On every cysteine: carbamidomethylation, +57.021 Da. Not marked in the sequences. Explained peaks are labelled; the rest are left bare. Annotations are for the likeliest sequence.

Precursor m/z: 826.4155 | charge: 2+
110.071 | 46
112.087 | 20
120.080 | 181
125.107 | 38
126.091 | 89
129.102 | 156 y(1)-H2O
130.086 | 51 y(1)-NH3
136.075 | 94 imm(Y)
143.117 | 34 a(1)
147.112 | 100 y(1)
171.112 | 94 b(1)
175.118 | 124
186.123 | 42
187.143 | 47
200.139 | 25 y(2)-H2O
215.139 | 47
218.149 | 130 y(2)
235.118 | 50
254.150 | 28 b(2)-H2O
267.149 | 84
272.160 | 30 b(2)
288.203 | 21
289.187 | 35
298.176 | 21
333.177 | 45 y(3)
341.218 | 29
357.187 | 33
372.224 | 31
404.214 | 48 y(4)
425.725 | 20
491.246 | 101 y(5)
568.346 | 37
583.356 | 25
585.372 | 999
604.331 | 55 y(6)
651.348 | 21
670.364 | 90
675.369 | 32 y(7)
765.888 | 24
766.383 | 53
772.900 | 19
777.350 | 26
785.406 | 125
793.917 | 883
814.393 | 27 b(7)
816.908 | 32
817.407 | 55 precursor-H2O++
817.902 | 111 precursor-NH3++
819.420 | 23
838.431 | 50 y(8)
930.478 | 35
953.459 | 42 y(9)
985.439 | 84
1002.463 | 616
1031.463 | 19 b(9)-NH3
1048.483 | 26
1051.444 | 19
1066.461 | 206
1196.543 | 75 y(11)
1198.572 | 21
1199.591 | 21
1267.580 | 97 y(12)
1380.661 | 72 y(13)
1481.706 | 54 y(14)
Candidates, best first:
* (ac)-KTLAENDYALSADAK | 75%
* K(ac)TLAENDYALSADAK | 15%
The doubt is over which residue is modified.

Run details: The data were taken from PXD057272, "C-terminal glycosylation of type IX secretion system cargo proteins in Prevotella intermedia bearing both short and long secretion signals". The sample under study is from Prevotella intermedia ATCC 25611 = DSM 20706. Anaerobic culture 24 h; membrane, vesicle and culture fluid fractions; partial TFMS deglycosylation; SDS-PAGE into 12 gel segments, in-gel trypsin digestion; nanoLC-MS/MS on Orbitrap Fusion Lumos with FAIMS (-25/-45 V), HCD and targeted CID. The sample: strain: ATCC 25611; medium: brain-heart infusion and tryptic soy broth with hemin, vitamin K and cysteine; time: 24 h growth. The proteins underwent trypsin digestion. Recorded on Orbitrap Fusion Lumos.